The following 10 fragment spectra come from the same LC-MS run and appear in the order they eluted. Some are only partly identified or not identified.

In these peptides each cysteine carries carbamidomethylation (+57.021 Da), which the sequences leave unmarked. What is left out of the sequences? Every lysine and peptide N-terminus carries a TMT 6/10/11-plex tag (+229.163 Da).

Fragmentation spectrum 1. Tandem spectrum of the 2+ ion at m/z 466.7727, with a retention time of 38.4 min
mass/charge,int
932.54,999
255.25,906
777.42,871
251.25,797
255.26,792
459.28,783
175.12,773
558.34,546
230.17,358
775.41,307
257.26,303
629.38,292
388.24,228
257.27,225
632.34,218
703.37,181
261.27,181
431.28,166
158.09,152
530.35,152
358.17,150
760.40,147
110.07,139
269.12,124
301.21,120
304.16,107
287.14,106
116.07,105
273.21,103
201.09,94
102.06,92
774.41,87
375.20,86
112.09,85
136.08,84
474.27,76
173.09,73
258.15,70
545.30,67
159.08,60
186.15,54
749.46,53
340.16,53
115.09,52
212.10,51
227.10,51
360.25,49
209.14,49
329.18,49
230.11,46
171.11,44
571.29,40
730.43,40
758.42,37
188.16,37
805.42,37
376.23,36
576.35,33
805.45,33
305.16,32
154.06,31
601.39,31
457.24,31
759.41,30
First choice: ASAVAER
Confidence: 0.90
Runners-up: -
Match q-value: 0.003
Neutral mass: 931.531 Da
Order taken from the database: none
Assigned peaks: 102.06 is imm E; 112.09 is imm R-NH3; 158.09 is y1-NH3; 175.12 is y1; 230.17 is tag ion; 258.15 is SAV internal; 273.21 is a1; 287.14 is y2-NH3; 301.21 is b1; 304.16 is y2; 329.18 is SAVA internal; 358.17 is y3-NH3; 360.25 is a2; 375.20 is y3; 388.24 is b2; 431.28 is a3; 457.24 is y4-NH3; 459.28 is b3; 474.27 is y4; 530.35 is a4; 545.30 is y5; 558.34 is b4; 601.39 is a5; 629.38 is b5; 632.34 is y6; 730.43 is a6; 758.42 is b6; 932.54 is prec

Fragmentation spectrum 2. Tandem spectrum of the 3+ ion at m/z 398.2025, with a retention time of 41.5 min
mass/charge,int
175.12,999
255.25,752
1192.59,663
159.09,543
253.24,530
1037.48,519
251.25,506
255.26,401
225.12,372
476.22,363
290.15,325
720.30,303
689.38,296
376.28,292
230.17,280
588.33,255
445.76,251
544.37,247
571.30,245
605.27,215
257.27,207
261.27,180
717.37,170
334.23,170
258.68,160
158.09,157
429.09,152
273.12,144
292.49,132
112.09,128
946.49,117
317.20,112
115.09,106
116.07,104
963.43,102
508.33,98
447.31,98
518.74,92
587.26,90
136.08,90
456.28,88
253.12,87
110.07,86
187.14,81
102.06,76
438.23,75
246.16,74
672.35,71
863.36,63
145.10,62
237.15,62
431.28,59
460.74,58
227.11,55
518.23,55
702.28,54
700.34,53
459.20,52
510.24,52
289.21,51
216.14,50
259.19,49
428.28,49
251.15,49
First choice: SRDEWDR
Confidence: 0.98
Runners-up: -
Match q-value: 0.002
Neutral mass: 1191.586 Da
Order taken from the database: none
Assigned peaks: 102.06 is imm E; 112.09 is imm R-NH3; 158.09 is y1-NH3; 159.09 is imm W; 175.12 is y1; 230.17 is tag ion; 237.15 is b2++; 273.12 is y2-NH3; 289.21 is a1; 290.15 is y2; 317.20 is b1; 456.28 is b2-NH3; 459.20 is y3-NH3; 476.22 is y3; 571.30 is b3-NH3; 587.26 is y4-H2O; 588.33 is b3; 605.27 is y4; 689.38 is a4; 700.34 is b4-NH3; 702.28 is y5-H2O; 717.37 is b4; 720.30 is y5; 1192.59 is prec

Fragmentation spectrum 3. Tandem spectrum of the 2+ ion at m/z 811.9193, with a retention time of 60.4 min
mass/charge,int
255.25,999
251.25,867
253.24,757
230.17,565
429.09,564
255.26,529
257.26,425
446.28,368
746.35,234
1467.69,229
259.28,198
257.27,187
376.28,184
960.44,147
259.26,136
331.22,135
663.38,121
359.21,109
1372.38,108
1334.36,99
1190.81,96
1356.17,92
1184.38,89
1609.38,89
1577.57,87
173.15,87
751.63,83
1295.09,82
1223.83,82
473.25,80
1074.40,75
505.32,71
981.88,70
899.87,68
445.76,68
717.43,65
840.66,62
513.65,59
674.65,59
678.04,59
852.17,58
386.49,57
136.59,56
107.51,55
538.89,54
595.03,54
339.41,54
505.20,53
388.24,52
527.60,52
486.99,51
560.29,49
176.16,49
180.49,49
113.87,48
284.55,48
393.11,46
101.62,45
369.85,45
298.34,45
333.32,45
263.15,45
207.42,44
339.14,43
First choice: ENTGDVDSAEK
Confidence: 0.85
Runners-up: -
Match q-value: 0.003
Neutral mass: 1621.824 Da
Order taken from the database: T3-D5, V6-D7, S8-A9
Assigned peaks: 230.17 is tag ion; 331.22 is a1; 359.21 is b1; 376.28 is y1; 473.25 is b2; 505.32 is y2; 663.38 is y4; 746.35 is b5; 960.44 is b7

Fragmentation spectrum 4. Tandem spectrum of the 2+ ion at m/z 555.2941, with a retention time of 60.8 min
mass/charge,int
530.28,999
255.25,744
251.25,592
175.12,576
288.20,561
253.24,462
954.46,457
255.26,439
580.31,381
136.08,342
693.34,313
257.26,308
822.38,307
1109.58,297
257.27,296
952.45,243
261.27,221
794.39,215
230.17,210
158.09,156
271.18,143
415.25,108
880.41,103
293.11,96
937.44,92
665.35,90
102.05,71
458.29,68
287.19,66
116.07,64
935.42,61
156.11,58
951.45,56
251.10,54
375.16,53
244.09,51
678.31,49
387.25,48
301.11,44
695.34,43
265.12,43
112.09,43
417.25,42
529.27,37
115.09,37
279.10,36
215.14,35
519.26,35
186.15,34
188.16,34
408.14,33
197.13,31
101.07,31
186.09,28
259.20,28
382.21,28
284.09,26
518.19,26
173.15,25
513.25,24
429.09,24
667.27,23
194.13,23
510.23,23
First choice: GQDYEIR
Confidence: 0.90
Runners-up: -
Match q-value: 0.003
Neutral mass: 1108.574 Da
Order taken from the database: none
Assigned peaks: 101.07 is imm Q; 102.05 is imm E; 112.09 is imm R-NH3; 136.08 is imm Y; 158.09 is y1-NH3; 175.12 is y1; 230.17 is tag ion; 244.09 is QD internal; 251.10 is DY-CO internal; 259.20 is a1; 265.12 is YE-CO internal; 271.18 is y2-NH3; 279.10 is DY internal; 287.19 is b1; 288.20 is y2; 293.11 is YE internal; 387.25 is a2; 408.14 is DYE internal; 415.25 is b2; 417.25 is y3; 513.25 is b3-NH3; 530.28 is b3; 580.31 is y4; 665.35 is a4; 678.31 is y5-NH3; 693.34 is b4; 695.34 is y5; 794.39 is a5; 822.38 is b5; 1109.58 is prec

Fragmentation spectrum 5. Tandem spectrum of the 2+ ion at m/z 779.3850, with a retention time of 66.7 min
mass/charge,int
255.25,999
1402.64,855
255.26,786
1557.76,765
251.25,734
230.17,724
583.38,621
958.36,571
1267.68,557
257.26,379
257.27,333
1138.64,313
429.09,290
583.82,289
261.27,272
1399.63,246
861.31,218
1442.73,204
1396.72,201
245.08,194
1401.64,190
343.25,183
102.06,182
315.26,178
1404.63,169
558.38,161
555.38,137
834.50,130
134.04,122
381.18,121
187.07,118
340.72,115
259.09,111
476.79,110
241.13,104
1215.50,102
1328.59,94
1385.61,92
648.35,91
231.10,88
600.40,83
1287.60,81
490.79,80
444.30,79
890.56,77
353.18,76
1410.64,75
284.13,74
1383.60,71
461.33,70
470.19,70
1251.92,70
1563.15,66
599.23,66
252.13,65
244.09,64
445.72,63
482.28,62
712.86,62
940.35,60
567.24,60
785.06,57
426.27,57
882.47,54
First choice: ITRPPGEGEEED
Confidence: 0.98
Runners-up: -
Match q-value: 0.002
Neutral mass: 1556.755 Da
Order taken from the database: P5-G6, G8-E9
Assigned peaks: 102.06 is imm E; 134.04 is y1; 230.17 is tag ion; 244.09 is GEG internal; 245.08 is y2-H2O; 252.13 is PPG internal; 284.13 is PGE internal; 315.26 is a1; 343.25 is b1; 381.18 is PPGE internal; 426.27 is b6++; 444.30 is b2; 470.19 is PGEGE internal; 482.28 is b7-NH3++; 490.79 is b7++; 567.24 is PPGEGE internal; 583.38 is b3-NH3; 583.82 is b9++; 599.23 is PGEGEE internal; 600.40 is b3; 648.35 is b10++; 712.86 is b11++; 834.50 is b6-NH3; 861.31 is y8; 940.35 is y9-H2O; 958.36 is y9; 1215.50 is y11; 1557.76 is prec

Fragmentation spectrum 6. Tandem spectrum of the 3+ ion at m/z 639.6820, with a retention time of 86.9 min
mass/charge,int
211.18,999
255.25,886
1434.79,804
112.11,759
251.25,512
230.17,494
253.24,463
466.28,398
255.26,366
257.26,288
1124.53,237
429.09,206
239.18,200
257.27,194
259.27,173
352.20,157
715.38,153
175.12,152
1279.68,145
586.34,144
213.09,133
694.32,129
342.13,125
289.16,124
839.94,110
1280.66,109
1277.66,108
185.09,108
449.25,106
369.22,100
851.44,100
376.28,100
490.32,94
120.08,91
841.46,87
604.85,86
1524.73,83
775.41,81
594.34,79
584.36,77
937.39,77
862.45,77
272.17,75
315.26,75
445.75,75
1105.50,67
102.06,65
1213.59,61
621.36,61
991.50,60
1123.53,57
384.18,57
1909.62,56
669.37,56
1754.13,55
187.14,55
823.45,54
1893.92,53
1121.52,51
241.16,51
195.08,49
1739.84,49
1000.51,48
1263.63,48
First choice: not identified
Neutral mass: 1916.024 Da

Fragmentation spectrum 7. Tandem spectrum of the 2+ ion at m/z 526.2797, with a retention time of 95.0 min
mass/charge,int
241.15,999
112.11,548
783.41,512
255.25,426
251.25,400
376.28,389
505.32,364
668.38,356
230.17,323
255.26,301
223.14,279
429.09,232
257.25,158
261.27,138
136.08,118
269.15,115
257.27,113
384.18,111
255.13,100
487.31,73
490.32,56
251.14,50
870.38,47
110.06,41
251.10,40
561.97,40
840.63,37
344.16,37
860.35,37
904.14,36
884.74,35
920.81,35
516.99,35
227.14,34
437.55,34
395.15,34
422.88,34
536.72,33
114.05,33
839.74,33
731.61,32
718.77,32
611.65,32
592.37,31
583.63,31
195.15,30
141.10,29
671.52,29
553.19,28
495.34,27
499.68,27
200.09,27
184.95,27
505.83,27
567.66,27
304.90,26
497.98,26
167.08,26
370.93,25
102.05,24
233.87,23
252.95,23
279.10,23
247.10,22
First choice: no reliable match
Neutral mass: 1050.545 Da

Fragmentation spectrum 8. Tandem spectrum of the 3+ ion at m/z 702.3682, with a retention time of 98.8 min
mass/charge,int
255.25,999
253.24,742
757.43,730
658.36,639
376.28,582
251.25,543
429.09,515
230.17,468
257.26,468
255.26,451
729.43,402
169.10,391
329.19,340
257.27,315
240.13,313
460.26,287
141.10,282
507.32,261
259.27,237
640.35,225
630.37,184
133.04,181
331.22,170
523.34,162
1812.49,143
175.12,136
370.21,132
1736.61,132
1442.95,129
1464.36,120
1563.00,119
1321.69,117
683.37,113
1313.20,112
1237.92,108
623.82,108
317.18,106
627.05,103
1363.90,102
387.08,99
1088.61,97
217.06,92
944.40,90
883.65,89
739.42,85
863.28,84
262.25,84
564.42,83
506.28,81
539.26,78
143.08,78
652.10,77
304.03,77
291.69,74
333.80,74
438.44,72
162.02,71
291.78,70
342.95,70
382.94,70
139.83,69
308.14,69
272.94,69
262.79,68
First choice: TEPTVPAAAADDTEMK
Confidence: 0.90
Runners-up: -
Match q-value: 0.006
Neutral mass: 2104.083 Da
Order taken from the database: P3-T4, P6-E14
Assigned peaks: 230.17 is tag ion; 240.13 is PAA internal; 331.22 is b1; 376.28 is y1; 460.26 is b2; 507.32 is y2; 630.37 is a4; 640.35 is b4-H2O; 658.36 is b4; 729.43 is a5; 739.42 is b5-H2O; 757.43 is b5

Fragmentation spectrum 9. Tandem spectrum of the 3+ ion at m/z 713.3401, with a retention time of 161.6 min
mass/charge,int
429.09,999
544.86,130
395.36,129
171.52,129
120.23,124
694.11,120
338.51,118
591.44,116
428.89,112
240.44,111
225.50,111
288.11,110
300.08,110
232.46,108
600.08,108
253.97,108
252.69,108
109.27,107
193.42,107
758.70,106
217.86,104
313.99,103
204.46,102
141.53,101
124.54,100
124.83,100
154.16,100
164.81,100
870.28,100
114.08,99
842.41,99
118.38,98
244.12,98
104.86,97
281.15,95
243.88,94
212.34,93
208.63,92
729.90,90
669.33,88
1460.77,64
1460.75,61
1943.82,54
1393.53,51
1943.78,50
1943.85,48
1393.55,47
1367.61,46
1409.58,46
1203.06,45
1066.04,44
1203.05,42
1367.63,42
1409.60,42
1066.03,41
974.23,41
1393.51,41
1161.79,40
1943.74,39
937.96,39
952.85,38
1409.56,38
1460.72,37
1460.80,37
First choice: no reliable match
Neutral mass: 2136.998 Da

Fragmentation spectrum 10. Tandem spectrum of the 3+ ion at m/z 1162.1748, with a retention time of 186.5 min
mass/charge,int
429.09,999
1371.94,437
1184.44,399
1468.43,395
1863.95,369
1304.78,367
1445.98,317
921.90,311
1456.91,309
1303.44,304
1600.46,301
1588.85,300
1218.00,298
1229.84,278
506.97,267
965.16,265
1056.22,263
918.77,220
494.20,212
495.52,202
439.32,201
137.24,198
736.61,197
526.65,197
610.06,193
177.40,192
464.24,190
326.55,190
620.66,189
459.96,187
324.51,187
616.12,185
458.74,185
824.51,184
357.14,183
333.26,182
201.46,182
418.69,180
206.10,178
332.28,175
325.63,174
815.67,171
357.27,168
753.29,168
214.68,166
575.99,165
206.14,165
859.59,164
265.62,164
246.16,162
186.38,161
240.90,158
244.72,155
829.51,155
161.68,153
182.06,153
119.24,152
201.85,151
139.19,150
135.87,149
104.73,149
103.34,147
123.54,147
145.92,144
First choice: no reliable match
Neutral mass: 3483.503 Da

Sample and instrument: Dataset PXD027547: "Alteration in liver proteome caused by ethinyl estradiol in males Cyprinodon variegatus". Sample source (organism): Cyprinodon variegatus. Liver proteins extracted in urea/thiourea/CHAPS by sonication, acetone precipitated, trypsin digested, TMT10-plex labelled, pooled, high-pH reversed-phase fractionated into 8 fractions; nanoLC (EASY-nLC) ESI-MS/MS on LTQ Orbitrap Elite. Digestion protease: trypsin. Recorded on LTQ Orbitrap Elite.